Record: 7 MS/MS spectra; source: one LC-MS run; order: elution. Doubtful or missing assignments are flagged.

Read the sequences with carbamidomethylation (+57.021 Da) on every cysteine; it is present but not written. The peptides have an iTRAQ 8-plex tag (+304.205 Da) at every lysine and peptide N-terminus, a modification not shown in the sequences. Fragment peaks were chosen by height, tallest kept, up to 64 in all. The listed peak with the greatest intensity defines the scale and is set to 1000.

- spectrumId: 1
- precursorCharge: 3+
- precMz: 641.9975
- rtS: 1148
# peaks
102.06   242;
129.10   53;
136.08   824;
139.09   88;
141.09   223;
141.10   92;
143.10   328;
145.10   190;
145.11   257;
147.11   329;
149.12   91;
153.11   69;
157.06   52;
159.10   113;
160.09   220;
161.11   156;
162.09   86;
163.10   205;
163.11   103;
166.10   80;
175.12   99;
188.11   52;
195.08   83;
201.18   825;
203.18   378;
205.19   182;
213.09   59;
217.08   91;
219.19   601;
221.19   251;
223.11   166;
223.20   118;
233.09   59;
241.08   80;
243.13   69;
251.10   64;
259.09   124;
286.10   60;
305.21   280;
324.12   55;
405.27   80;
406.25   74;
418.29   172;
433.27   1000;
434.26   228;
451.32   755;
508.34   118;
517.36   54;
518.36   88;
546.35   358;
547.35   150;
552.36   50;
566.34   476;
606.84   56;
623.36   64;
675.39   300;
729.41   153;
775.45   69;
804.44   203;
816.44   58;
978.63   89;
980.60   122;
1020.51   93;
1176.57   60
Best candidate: QIEETDSSYDK with an M+1 precursor (very high)
Modified residues: only the fixed ones | Intensity explained: 40% | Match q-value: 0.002 | Order not shown by the fragments: T5-D6
Identified fragments: 451.32 (y1); 566.34 (y2); 729.41 (y3); 816.44 (y4); 433.27 (b1); 546.35 (b2); 675.39 (b3); 804.44 (b4); 1020.51 (b6); 1176.57 (b8-H2O); 405.27 (a1); 518.36 (a2); 102.06 (immonium E); 136.08 (immonium Y); 305.21 (intact tag)

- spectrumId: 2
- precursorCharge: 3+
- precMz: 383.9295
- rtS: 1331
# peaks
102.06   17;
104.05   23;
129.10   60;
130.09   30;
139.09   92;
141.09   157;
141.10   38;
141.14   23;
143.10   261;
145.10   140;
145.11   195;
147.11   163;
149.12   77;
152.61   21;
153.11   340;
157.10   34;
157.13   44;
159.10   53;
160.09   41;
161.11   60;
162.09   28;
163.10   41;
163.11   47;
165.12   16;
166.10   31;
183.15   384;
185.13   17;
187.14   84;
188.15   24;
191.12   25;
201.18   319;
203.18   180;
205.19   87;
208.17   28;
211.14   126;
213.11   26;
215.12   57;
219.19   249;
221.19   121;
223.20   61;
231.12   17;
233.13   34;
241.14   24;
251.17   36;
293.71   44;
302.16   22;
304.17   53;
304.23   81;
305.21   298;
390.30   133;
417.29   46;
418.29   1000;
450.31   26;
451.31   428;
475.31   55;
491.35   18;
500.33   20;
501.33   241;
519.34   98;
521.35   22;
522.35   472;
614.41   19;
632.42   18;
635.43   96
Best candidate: ITIIRAR with an M+3 precursor (moderate)
Identified fragments: 418.29 (b1); 519.34 (b2); 632.42 (b3); 451.31 (b5(2+)); 501.33 (b2-H2O); 614.41 (b3-H2O); 390.30 (a1); 491.35 (a2)

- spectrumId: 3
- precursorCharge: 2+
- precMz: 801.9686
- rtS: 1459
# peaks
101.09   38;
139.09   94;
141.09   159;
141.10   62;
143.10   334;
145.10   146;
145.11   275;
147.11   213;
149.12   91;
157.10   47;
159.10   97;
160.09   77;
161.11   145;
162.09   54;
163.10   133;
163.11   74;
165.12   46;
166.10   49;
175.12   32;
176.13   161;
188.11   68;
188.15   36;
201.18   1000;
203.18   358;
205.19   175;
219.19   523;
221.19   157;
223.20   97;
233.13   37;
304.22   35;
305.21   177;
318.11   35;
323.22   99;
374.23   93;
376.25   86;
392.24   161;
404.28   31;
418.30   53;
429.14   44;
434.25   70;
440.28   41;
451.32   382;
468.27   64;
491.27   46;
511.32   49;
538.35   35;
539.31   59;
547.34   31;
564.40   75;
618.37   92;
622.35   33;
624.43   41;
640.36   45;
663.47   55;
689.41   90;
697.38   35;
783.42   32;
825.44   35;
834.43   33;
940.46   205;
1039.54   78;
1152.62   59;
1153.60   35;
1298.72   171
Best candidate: SFTGQDVLK (very high)
Modified residues: only the fixed ones | Error: -0.7 ppm | Intensity explained: 19% | Order not shown by the fragments: none
Identified fragments: 451.32 (y1); 564.40 (y2); 663.47 (y3); 392.24 (b1); 539.31 (b2); 640.36 (b3); 697.38 (b4); 825.44 (b5); 940.46 (b6); 1039.54 (b7); 1152.62 (b8); 622.35 (b3-H2O); 511.32 (a2); 305.21 (intact tag)

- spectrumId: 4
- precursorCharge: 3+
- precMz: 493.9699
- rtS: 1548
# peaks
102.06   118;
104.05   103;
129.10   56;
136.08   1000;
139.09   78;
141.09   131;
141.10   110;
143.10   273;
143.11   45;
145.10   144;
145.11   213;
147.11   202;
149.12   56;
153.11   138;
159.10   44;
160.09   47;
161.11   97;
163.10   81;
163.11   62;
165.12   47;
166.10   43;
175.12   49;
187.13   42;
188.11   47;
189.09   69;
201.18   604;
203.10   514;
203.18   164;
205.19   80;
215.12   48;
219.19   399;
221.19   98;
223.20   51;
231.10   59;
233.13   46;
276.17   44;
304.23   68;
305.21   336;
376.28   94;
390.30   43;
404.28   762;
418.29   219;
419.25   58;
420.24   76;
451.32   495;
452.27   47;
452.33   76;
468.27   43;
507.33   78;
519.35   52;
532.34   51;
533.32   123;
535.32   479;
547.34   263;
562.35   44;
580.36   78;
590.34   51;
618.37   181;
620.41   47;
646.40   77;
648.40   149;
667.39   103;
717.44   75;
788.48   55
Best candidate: LEALGGKPS (low); or LTPQREK (very low)
Identified fragments for the leading candidate: 203.10 (y2); 418.29 (b1); 547.34 (b2); 618.37 (b3); 788.48 (b5); 390.30 (a1); 519.35 (a2); 102.06 (immonium E); 305.21 (intact tag)

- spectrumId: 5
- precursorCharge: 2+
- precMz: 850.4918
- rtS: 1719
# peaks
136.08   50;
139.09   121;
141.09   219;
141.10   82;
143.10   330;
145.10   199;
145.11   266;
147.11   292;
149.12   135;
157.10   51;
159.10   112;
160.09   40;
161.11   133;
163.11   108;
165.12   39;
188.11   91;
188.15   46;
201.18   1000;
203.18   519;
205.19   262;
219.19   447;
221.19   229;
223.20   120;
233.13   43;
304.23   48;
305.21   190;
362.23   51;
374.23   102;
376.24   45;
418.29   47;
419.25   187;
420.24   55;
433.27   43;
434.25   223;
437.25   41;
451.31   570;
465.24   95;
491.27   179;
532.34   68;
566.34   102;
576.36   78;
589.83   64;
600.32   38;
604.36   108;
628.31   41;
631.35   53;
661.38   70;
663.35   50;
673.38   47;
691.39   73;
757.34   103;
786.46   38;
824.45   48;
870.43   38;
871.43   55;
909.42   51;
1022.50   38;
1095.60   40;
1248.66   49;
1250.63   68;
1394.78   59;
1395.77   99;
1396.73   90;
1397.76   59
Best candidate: EGISLSLEDK with an M+1 precursor (very high)
Modified residues: only the fixed ones | Intensity explained: 20% | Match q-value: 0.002 | Order not shown by the fragments: L5-E8
Identified fragments: 451.31 (y1); 566.34 (y2); 434.25 (b1); 491.27 (b2); 604.36 (b3); 691.39 (b4); 1248.66 (b9); 673.38 (b4-H2O); 786.46 (b5-H2O); 576.36 (a3); 305.21 (intact tag)

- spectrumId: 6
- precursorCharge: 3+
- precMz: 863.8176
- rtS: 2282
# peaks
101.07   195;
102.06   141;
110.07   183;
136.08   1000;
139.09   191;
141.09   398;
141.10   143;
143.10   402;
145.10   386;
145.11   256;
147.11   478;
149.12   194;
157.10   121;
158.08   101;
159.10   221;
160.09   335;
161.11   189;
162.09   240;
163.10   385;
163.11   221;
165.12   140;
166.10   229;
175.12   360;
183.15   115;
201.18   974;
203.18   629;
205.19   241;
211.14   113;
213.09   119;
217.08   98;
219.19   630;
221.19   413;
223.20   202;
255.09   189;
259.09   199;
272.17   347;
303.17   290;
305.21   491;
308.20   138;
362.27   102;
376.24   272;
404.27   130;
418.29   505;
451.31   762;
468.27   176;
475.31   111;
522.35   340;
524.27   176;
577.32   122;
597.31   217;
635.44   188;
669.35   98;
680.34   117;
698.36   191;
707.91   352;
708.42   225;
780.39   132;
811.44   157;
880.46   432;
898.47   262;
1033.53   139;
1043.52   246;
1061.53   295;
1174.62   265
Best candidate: YETLSYLPPLTDQQIAK with an M+1 precursor (very high)
Modified residues: only the fixed ones | Intensity explained: 34% | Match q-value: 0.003 | Order not shown by the fragments: P8-Q14
Identified fragments: 451.31 (y1); 522.35 (y2); 635.44 (y3); 707.91 (y10(2+)); 468.27 (b1); 597.31 (b2); 698.36 (b3); 811.44 (b4); 898.47 (b5); 1061.53 (b6); 1174.62 (b7); 680.34 (b3-H2O); 880.46 (b5-H2O); 1043.52 (b6-H2O); 1033.53 (a6); 308.20 (int LPP); 101.07 (immonium Q); 102.06 (immonium E); 136.08 (immonium Y); 305.21 (intact tag)

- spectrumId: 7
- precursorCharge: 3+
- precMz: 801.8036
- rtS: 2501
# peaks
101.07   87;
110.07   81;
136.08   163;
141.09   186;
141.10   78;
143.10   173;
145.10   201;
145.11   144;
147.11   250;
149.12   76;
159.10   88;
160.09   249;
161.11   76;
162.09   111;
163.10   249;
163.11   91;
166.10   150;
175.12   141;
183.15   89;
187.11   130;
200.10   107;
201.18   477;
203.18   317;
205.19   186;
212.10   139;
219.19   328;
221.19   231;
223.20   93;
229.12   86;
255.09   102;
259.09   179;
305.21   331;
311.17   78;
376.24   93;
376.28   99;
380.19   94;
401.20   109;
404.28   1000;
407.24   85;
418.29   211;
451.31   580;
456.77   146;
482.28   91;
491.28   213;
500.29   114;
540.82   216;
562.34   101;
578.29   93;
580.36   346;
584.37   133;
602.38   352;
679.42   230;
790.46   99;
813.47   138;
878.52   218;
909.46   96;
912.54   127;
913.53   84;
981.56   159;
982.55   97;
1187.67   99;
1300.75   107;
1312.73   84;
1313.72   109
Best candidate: VPTPNVSVVDLVAQVEK with an M+1 precursor (very high)
Modified residues: only the fixed ones | Intensity explained: 39% | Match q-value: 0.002 | Order not shown by the fragments: P2-T3, P4-N5, S7-D10, L11-V12, A13-Q14
Identified fragments: 451.31 (y1); 580.36 (y2); 679.42 (y3); 878.52 (y5); 404.28 (b1); 602.38 (b3); 813.47 (b5); 912.54 (b6); 1312.73 (b10); 562.34 (y2-H2O); 790.46 (y4-NH3); 584.37 (b3-H2O); 981.56 (b7-H2O); 982.55 (b7-NH3); 376.28 (a1); 311.17 (int PNV); 401.20 (int SVVD); 101.07 (immonium Q); 305.21 (intact tag)

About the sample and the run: The biological material was derived from Microcystis aeruginosa. Experimental condition: strain: FACHB-905; material: cells; medium: BG-11 with varied phosphorus; time: 7 days; mixed conditions: phosphorus 5.4 mg/L (2 replicates), 0.054 mg/L (3 replicates), 0 mg/L (3 replicates); fraction: SCX fraction 7. enzyme=trypsin. Peptides were fragmented with HCD and the spectra were recorded on Q Exactive HF.